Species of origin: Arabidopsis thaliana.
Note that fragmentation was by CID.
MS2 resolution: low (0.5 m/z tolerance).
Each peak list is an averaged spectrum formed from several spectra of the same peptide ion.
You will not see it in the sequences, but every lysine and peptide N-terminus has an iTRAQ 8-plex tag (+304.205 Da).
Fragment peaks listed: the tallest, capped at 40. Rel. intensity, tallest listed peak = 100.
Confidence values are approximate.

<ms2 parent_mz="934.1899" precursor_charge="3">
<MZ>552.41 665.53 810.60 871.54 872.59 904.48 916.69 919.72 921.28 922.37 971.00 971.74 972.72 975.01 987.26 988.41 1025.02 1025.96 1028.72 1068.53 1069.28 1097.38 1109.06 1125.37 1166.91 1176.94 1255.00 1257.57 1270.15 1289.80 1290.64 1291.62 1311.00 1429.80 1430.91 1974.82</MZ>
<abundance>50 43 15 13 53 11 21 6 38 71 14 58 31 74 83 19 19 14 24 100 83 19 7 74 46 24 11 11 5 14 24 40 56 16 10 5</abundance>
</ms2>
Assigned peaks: 552.41 (y2), 665.53 (y3), 810.60 (y4-H2O), 872.59 (b6), 971.74 (b7), 972.72 (b7 isotope), 987.26 (b18^2), 1028.72 (b8), 1068.53 (b19^2), 1125.37 (b20^2), 1166.91 (b21-H2O^2), 1429.80 (b13), 1430.91 (b13 isotope)
Peptide call: GQVLAVVGGGDTATEEALYLTK
How sure: highly likely
PTMs: only the fixed ones
Calculated mass: 2799.5479 Da
Matched intensity: 50%
Bond coverage: 7 of 21
From protein: NADPH-dependent thioredoxin reductase 3 (NTRC, O22229)
Order not fixed by the main ion series: G1-V6, G9-A13, T14-L18, T21-K22